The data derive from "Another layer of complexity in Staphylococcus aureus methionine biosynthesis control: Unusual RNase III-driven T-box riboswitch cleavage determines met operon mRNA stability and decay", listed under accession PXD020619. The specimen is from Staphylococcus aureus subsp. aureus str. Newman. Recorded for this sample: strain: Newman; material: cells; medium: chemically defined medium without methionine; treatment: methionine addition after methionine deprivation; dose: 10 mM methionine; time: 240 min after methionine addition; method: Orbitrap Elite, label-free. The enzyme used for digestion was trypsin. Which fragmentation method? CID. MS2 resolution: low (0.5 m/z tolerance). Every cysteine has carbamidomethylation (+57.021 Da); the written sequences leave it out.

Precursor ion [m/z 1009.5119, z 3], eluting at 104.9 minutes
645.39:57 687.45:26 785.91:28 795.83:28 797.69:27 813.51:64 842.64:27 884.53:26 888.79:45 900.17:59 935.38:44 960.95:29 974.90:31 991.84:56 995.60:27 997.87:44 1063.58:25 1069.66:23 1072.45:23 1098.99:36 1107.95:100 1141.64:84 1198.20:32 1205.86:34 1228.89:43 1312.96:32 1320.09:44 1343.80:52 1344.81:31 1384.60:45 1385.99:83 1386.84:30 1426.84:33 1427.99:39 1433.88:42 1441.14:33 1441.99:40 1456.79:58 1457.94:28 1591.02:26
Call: KQFNNNPTTIAGFHLDTDQAPVLDELK - secure
PTMs: none; Formula: C134H208N36O44; Theoretical neutral mass: 3025.5145 Da; Precursor mass error: -0.2 ppm; Share of listed intensity explained: 60%; Bond coverage: 14 of 26; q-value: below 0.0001; Protein: Uncharacterized protein (NWMN_1746, A0A0H3KHB9); Measured neutral mass: 3025.514 Da; Order taken from the database: K1-Q2, F3-N5, N6-T9, A11-F13, T17-Q19, P21-V22, L23-D24
Assigned peaks: 1107.95 is b(20)²⁺, 1385.99 is y(25)²⁺, 813.51 is y(7), 1456.79 is y(13), 991.84 is y(18)²⁺, 1343.80 is y(12), 1384.60 is b(25)²⁺, 1320.09 is b(24)²⁺, 935.38 is y(17)²⁺, 1228.89 is y(11), 1433.88 is b(13), 1205.86 is b(22)²⁺, 1441.14 is b(26)²⁺, 1198.20 is y(22)²⁺, 1344.81 is y(12) 13C, 960.95 is b(26)³⁺ or y(26)-H2O³⁺, 785.91 is b(14)²⁺, 1457.94 is y(13) 13C, 797.69 is y(14)²⁺, 995.60 is y(9)-NH3, 842.64 is b(15)²⁺, 884.53 is y(8), 1072.45 is b(19)²⁺